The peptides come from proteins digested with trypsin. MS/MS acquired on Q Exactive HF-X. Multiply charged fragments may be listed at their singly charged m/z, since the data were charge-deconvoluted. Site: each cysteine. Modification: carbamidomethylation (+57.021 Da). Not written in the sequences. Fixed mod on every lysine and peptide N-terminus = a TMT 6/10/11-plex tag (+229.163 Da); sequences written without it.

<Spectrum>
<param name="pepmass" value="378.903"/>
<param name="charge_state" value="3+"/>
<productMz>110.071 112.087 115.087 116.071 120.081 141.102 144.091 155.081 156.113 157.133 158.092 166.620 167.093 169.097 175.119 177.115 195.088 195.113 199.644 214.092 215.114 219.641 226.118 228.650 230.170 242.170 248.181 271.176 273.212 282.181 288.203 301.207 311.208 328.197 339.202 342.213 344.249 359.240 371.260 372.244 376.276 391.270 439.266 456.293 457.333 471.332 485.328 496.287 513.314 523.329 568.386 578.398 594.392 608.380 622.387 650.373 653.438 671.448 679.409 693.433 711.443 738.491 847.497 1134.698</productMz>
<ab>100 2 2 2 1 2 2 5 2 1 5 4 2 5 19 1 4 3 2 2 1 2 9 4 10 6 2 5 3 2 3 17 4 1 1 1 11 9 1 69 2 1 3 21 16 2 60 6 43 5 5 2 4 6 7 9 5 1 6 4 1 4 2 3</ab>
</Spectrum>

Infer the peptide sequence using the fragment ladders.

Neutral mass 1133.687 Da (precursor m/z 378.903, 3+).

Beginning at water plus a proton (19.018), read the y ions from the C-terminus:
y1 175.119: +156.101 = R
y2 288.203: +113.084 = L/I
y3 359.240: +71.037 = A
y4 456.293: +97.053 = P
y5 513.314: +57.021 = G
y6 650.373: +137.059 = H
Delta mass, final y ion to intact peptide (MH+): 484.32 = a gap that could be R + V, after taking off the terminal +229.16

b ladder from the N-terminus, baseline proton = 1.007:
b1 301.207: +300.200 = A with the terminal +229.16
b2 372.244: +71.037 = A
b3 485.328: +113.084 = L/I
b4 622.387: +137.059 = H
b5 679.409: +57.022 = G
b7 847.497: +168.088 = a gap that could be A + P
Interval from the last b ion to the full peptide (MH+ less H2O): 269.19 = a gap that could be L/I + R

Peptide matched to the spectrum: AALHGPALR, computed mass 1133.687 Da. The masses do not tell L from I, so that choice is not read from the ladders.

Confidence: near certain, 99%
Fragment ions: immonium H = 110.071, b(2) = 372.244, b(3) = 485.328, y(5) = 513.314, y(4) = 456.293, y(1) = 175.119, b(1) = 301.207, a(3) = 457.333, a(2) = 344.249, cleaved tag = 230.170, y(6) = 650.373, y(3) = 359.240, GPA internal = 226.118, b(4) = 622.387, b(5) = 679.409, y(5)-NH3 = 496.287, PA internal = 169.097, GP internal = 155.081, y(1)-NH3 = 158.092, y(2)-NH3 = 271.176, a(4) = 594.392, y(4)^2 = 228.650, HG internal = 195.088, y(4)-NH3 = 439.266, a(1) = 273.212, precursor = 1134.698, y(2) = 288.203, PA-CO internal = 141.102, immonium R-NH3 = 112.087, PAL internal = 282.181, HG-CO internal = 167.093, b(7) = 847.497, GPAL internal = 339.202, y(3)-NH3 = 342.213